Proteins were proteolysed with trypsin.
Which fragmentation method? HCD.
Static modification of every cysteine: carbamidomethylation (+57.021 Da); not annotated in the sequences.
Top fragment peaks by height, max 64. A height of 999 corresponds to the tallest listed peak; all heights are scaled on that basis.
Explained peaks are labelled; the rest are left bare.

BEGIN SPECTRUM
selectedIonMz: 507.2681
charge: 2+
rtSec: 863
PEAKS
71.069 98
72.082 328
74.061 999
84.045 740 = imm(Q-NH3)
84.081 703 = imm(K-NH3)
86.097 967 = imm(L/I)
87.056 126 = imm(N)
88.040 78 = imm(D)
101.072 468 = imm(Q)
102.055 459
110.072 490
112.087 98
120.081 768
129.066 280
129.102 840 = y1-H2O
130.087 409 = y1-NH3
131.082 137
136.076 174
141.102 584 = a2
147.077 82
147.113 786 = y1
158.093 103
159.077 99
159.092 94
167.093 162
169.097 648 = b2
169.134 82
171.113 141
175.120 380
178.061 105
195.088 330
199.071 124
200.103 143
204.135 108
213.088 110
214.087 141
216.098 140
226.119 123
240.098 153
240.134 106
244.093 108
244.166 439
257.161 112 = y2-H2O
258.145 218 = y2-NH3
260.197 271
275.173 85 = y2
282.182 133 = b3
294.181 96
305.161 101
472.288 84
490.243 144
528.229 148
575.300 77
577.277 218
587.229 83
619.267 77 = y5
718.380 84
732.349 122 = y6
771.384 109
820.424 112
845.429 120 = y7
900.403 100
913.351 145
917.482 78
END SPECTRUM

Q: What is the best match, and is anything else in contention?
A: PAIINDDQK (confident, 99%)

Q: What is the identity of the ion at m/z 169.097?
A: m/z 169.097 is identified as b2, representing the first 2 residues (PA), charge 1+.

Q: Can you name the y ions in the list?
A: y1, y2, y5, y6 and y7.

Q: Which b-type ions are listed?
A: b2 and b3.

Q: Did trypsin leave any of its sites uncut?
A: It has none.